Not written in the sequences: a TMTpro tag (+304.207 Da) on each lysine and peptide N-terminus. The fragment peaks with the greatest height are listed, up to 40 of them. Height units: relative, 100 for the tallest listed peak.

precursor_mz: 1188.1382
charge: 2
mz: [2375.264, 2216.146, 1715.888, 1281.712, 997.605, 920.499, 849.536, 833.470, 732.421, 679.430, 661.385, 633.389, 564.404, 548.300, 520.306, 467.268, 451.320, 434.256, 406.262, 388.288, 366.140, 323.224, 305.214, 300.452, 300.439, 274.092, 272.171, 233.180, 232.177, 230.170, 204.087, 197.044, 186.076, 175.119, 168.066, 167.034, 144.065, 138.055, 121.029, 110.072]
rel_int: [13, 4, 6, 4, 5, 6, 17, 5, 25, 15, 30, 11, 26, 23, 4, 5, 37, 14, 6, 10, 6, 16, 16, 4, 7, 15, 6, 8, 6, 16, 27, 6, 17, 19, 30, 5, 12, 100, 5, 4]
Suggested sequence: ENIATSSSGNNFGLDLK
Estimated confidence: 99%
Modifications: only the fixed ones
Calculated mass: 2374.2625 Da
Mass error: -0.3 ppm
Bond coverage: 11 of 16
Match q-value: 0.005
Measured neutral mass: 2374.262 Da
Peak labels: 305.214 [intact tag] | 406.262 [a1] | 434.256 [b1] | 451.320 [y1] | 520.306 [a2] | 548.300 [b2] | 564.404 [y2] | 633.389 [a3] | 661.385 [b3] | 679.430 [y3] | 732.421 [b4] | 833.470 [b5] | 849.536 [y5] | 920.499 [b6] | 1281.712 [y9] | 2375.264 [precursor]

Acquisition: The sample was sourced from Homo sapiens. Experimental condition: material: left ventricular myocardium. Enzymatic digestion was performed using trypsin. These spectra were measured on Q Exactive HF-X. Multiply charged fragments may be listed at their singly charged m/z, since the data were charge-deconvoluted.